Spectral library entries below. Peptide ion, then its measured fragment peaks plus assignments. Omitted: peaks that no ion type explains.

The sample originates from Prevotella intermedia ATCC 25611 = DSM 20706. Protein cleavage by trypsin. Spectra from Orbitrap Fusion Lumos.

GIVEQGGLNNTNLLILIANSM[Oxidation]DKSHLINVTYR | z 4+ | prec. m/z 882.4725
[143.117,35] [a2] [171.112,46] [b2]
[175.118,10] [y1] [199.180,10] [internal LL-CO]
[201.123,10] [internal VT] [227.175,15] [internal LL]
[228.134,9] [internal LN] [229.118,26] [internal VE]
[240.097,10] [internal EQ-H2O] [258.108,10] [internal EQ]
[270.181,41] [b3] [357.177,9] [internal VEQ]
[371.229,11] [a4] [399.223,18] [b4]
[439.230,18] [y3] [615.851,9] [y10 2+]
[652.341,27] [y5] [765.426,23] [y6]
[790.397,12] [y13 2+] [815.420,9] [y14-CH4SO 2+]
[815.922,11] [y14-CH4SO 2+ M+1] [847.419,23] [y14 2+]
[874.430,9] [y15-NH3 2+] [878.510,19] [y7]
[907.480,25] [y16-CH4SO 2+] [939.480,57] [y16 2+]
[964.023,28] [y17-CH4SO 2+] [996.022,76] [y17 2+]
[1015.568,18] [y8] [1020.563,42] [y18-CH4SO 2+]
[1044.055,11] [y18-NH3 2+] [1052.562,100] [y18 2+]
[1077.107,18] [y19-CH4SO 2+] [1102.594,26] [y9]
[1109.105,54] [y19 2+] [1133.641,9] [y20-CH4SO 2+]
[1165.647,23] [y20 2+] [1222.669,25] [y21 2+]
[1230.690,18] [y10] [1273.194,14] [y22 2+]
[1310.673,10] [b13] [1387.237,14] [y24 2+]
Confidence in the match: very high

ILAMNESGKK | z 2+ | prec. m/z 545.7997
[84.081,2] [imm. K-NH3] [86.097,65] [imm. L/I]
[104.053,1] [imm. M] [129.103,6] [y1-H2O]
[130.087,2] [y1-NH3] [147.114,4] [y1]
[157.135,3] [internal LA-CO] [175.091,3] [internal AM-CO]
[185.130,4] [internal LA] [186.125,2] [internal GK]
[199.182,83] [a2] [203.086,1] [internal AM]
[227.177,41] [b2] [244.094,2] [internal NE]
[273.158,2] [internal SGK] [275.210,3] [y2]
[298.215,12] [b3] [317.131,2] [internal AMN]
[331.128,1] [internal NES] [332.232,4] [y3]
[375.136,1] [internal MNE] [397.201,3] [y7 2+]
[419.265,10] [y4] [432.719,9] [y8 2+]
[446.174,2] [internal AMNE] [489.262,12] [y9 2+]
[548.309,4] [y5] [645.328,2] [y6-NH3]
[662.352,19] [y6] [793.394,25] [y7]
[846.422,4] [y8-H2O] [864.431,100] [y8]
[977.516,19] [y9]
Confidence in the match: very high